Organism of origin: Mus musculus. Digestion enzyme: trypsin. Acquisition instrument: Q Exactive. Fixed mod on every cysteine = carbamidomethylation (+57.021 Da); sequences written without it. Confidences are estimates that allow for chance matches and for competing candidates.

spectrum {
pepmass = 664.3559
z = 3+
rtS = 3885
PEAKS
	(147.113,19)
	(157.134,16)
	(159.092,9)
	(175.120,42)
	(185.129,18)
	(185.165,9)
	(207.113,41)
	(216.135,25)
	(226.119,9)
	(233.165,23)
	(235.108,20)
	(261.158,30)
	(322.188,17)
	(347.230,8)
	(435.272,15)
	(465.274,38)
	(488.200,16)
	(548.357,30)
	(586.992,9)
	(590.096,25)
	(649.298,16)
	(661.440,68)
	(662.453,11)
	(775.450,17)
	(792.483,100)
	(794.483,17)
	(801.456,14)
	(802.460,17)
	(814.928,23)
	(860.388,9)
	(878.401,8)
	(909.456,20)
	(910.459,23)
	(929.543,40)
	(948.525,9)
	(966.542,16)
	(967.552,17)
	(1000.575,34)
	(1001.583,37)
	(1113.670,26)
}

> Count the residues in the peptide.
A total of 17 residues.

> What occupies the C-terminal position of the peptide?
Arginine, R.

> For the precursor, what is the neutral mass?
1990.046 Da, from (m/z − 1.00728) × 3.

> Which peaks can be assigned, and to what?
y6	792.48
y5	661.44
y1	175.12
a2	207.11
y7	929.54
y7++	465.27
y8 isotope	1001.58
y8	1000.58
int(IF)	261.16
y4	548.36
y9	1113.67
int(SK)	216.14
int(IF-CO)	233.17
y14++	814.93
b2	235.11
int(LA)	185.13
y6-NH3	775.45
y2	322.19
int(KEDD)	488.20
int(LA-CO)	157.13
y3	435.27
b8-H2O	860.39

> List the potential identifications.
FSKEDDGVLAHMLLIFR 99%

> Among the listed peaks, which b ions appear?
b2.

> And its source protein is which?
Transmembrane protease serine 11E (Tmprss11e, Q5S248), residues 107 to 123.